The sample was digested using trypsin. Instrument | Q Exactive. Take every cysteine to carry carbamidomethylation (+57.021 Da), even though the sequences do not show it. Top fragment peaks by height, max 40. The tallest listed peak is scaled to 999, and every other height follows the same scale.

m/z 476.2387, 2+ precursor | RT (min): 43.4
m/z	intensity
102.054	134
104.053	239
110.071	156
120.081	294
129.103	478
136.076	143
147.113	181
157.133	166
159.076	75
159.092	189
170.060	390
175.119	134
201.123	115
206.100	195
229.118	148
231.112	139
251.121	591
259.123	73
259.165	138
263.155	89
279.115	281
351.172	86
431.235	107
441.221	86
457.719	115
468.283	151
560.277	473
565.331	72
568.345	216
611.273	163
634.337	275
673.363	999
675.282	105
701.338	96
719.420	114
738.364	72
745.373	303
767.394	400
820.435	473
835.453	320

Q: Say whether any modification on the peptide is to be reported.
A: No, nothing to report.

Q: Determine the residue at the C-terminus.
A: The residue is arginine (R).

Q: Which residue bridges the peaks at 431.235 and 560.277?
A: Spacing 129.042 -> glutamate (E), residue mass 129.043.

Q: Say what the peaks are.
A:
mz,ion
175.119,y1
431.235,y3
560.277,y4
673.363,y5
820.435,y6
279.115,b2
251.121,a2
102.054,immonium E
104.053,immonium M
120.081,immonium F

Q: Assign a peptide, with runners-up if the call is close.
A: MFIEQQR [0.99]

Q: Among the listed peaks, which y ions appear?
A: y1, y3, y4, y5 and y6.

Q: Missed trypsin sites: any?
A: Zero missed sites.